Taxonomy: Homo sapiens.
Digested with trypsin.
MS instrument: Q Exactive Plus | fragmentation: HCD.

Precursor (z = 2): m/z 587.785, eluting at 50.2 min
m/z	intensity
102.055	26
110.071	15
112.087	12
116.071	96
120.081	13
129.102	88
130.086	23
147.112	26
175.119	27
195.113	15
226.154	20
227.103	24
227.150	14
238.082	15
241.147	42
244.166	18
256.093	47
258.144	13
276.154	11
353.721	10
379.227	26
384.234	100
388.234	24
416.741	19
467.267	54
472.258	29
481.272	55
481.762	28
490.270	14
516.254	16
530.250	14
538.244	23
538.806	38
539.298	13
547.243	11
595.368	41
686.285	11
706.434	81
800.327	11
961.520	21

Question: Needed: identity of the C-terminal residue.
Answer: Proline (P).

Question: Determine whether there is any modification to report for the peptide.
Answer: Yes. Modification entry: phosphorylation on S8.

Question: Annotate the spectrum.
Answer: 116.071 y1 | 384.234 b4 | 241.147 b5++ | 706.434 b7 | 353.721 b7++ | 530.250 b10++ | 227.103 y2-H2O | 388.234 b8-H3PO4++ | 416.741 b9-H3PO4++ | 961.520 b10-H3PO4 | 195.113 internal-PP | 226.154 internal-PK | 102.055 imm. E | 112.087 imm. R-NH3

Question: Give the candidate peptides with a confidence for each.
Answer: RLGGPPKS(ph)GEP 99%

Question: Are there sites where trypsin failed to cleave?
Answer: It contains 2, located after R1 and K7.